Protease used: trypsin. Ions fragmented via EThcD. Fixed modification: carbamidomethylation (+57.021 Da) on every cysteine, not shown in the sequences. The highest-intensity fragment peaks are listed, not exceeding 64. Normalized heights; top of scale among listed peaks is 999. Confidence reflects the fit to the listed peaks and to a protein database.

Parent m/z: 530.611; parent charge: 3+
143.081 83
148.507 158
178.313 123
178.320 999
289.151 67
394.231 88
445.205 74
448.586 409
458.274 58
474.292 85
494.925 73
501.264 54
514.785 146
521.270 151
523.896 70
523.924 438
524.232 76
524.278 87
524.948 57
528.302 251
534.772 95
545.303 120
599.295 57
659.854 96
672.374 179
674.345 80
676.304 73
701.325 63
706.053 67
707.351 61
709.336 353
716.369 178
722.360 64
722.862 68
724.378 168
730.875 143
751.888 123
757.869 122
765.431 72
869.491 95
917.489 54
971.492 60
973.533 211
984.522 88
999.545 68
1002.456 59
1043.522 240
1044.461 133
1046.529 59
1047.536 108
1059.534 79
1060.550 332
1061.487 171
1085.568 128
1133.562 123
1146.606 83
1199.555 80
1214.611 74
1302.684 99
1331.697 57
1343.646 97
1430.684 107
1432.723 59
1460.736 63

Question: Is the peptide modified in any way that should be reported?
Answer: Modifications to report: none.

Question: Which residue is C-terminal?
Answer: Lysine, K.

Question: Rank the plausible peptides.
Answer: AAEAGKEISVCVVEK
Assignment confidence: firm

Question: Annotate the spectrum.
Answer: y4 474.292, y12 2+ 659.854, y13 2+ 724.378, z4 458.274, z8 917.489, z9 1046.529, z12 1302.684, z13 2+ 716.369, z14 2+ 751.888, b2 143.081, b14 2+ 722.360, c3 289.151, c6 545.303, c7 674.345, c10 973.533, c11 1133.562, c13 1331.697, c14 1460.736, c14 2+ 730.875, z9+H 1047.536, b12-H2O 2+ 599.295, b14 2+ isotope 722.862

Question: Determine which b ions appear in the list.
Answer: b2 and b14.

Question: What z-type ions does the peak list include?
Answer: z4, z8, z9, z12, z13 and z14.